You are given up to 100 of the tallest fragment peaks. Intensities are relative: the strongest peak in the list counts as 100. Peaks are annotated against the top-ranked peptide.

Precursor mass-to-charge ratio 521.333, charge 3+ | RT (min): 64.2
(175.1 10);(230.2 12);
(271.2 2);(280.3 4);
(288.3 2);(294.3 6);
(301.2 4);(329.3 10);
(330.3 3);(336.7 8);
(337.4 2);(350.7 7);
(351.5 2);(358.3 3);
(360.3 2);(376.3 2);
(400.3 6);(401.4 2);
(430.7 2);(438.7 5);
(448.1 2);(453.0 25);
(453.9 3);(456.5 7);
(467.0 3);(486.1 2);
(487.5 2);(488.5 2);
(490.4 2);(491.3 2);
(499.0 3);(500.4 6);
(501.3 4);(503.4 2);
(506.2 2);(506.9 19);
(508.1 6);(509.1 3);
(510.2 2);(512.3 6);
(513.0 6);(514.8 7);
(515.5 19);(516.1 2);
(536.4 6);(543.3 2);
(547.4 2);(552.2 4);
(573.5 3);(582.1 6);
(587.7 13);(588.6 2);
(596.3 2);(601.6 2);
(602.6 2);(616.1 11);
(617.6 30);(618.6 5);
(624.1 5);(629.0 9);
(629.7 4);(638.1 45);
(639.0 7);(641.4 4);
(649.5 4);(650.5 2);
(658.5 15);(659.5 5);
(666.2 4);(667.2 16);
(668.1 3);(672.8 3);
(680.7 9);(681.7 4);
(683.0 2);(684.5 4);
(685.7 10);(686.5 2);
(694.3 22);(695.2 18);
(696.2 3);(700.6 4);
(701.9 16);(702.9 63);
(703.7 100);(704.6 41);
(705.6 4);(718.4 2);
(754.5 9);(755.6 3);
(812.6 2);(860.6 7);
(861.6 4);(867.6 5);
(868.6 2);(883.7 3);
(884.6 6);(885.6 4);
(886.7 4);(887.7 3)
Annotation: y1 = 175.1, y6 = 658.5, y9^2+ = 617.6, b1 = 329.3, b2 = 400.3, b3 = 547.4, b4^2+ = 453.0, b7^2+ = 587.7, b8^2+ = 638.1, b9^2+ = 694.3, b8-18^2+ = 629.0, b9-18^2+ = 685.7, precursor-18^3+ = 515.5, b2 iso1 = 401.4, y6 iso1 = 659.5
Putative peptide: [+229.1629]-VAFK[+229.1629]PTATIR
Confidence: secure, 99%
Other contenders: -
Chemical formula: C67[13C]8H126N16[15N]2O17; Bond coverage: 7 of 9; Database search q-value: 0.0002

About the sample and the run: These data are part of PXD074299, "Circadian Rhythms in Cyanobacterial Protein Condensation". Sampled organism(s): Synechococcus elongatus PCC 7942 = FACHB-805. Experimental condition: strain: PCC 7942; time: dusk; extract: insoluble pellet fraction. Cleavage enzyme: trypsin. Spectra were acquired by CID fragmentation; the instrument was Orbitrap Fusion Lumos. Fragments were measured at unit resolution, so match them within 0.5 m/z.